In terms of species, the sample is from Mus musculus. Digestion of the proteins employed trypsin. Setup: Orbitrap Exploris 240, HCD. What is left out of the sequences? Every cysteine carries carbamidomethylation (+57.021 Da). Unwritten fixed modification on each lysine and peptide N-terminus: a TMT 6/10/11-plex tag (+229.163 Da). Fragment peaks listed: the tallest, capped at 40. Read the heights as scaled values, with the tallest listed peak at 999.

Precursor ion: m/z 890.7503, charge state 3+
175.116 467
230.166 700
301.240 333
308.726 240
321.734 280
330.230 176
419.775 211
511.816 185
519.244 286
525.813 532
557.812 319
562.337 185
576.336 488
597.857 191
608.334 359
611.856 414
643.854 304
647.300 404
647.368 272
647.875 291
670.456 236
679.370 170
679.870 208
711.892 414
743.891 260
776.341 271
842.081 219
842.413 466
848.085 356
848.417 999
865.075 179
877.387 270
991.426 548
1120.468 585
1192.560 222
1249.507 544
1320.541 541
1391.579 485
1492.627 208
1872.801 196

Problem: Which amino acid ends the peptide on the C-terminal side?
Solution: Arginine, R.

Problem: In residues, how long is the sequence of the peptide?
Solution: Number of residues: 19.

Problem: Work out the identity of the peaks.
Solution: 175.12 y1 +R | 519.24 y4 +SQE | 647.30 y5 +Q | 776.34 y6 +E | 877.39 y7 +T | 991.43 y8 +N | 1120.47 y9 +E | 1249.51 y10 +E | 1320.54 y11 +A | 1391.58 y12 +A | 1492.63 y13 +T | 1872.80 y17-CH4SO | 670.46 b2-CH4SO | 230.17 tag ion

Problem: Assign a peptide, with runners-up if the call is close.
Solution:
* M[Oxidation]KPAM[Oxidation]ETAAEENTEQSQER (confident)

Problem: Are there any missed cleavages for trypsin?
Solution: None were missed.

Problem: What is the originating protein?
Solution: Neuronal membrane glycoprotein M6-b (Gpm6b, P35803), residues 1 to 19.